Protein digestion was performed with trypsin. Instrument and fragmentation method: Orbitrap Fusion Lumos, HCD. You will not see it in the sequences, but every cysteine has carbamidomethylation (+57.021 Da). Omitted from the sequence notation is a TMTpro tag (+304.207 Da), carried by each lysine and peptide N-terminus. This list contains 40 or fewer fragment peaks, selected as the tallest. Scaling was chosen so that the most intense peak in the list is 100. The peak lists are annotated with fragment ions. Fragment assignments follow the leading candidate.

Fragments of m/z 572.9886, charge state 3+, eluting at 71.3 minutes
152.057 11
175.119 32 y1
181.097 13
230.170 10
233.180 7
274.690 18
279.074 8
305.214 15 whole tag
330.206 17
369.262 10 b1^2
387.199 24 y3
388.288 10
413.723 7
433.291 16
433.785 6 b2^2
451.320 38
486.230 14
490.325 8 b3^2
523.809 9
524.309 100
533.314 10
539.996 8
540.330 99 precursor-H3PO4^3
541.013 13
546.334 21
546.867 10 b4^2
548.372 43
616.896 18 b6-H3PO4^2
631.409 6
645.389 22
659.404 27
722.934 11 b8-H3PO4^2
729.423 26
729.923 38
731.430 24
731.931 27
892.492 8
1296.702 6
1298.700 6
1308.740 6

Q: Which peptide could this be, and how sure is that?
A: KEILAS(+79.97)PDR (confidence 99%)

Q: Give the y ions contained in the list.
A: y1 and y3.

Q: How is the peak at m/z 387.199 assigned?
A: The ion y3 gives the peak at m/z 387.199; it corresponds to the last 3 residues (PDR), charge 1+.

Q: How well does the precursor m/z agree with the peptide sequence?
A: Theory gives m/z 572.9896; the error is then -1.7 ppm.